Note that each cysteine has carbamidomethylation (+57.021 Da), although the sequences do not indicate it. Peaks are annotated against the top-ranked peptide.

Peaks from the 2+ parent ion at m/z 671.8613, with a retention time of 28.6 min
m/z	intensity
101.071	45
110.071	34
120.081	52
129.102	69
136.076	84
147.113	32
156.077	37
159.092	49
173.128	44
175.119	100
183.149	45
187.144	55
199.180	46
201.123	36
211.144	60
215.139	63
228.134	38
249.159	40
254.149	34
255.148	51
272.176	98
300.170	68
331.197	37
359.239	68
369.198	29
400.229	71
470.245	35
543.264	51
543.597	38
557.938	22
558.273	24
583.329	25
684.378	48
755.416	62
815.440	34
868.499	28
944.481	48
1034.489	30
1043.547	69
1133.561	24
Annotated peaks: y1 +R (175.119), y3 +PQ (400.229), y7 (815.440), y8 +E (944.481), y9 +V (1043.547), b2 +WL (300.170), a2 (272.176), imm Q (101.071), imm W (159.092)
Potential peptides: {"WLVESQTVPQR": "99%"}
Mods: none
Formula: C60H95N17O18
Mass error: +2.9 ppm
Matched intensity: 30%
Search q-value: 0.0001
Residues the ladder does not order: W1-L2, S5-V8, P9-Q10

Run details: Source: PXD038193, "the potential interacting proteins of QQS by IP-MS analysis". The sample analysed here came from Arabidopsis thaliana. The proteins were cleaved with trypsin. The instrument was LTQ, and the fragmentation method was HCD.